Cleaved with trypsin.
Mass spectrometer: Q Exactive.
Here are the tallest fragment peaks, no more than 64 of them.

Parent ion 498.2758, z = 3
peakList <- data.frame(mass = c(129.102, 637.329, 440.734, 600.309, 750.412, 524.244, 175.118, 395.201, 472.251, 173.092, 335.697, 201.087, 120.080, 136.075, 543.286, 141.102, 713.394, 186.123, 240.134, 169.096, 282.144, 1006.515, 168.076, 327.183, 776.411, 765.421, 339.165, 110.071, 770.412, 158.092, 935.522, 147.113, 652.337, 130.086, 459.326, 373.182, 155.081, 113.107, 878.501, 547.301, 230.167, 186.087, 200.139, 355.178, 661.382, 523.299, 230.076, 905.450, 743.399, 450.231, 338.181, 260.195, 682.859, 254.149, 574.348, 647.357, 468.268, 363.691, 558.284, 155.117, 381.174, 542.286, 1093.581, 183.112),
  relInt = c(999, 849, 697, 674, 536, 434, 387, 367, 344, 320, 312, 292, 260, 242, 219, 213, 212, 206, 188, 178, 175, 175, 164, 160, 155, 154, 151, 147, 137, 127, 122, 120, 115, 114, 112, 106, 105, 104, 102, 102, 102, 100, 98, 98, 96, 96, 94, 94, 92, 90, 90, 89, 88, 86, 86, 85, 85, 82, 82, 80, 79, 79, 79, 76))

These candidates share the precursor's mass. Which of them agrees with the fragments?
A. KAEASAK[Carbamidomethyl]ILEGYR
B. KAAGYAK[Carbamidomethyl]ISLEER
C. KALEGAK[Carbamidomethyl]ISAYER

A
b and y ions matched: 13 for A, 3 for B and 3 for C.

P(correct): 0.90
Identified fragments: 136.075 immonium Y | 158.092 y1-NH3 | 175.118 y1 | 183.112 b2-NH3 | 200.139 b2 | 338.181 y2 | 363.691 b7-NH3^2 | 395.201 y3 | 468.268 y7^2 | 524.244 y4 | 547.301 y9^2 | 558.284 b6 | 637.329 y5 | 682.859 y12^2 | 743.399 b7 | 750.412 y6 | 935.522 y7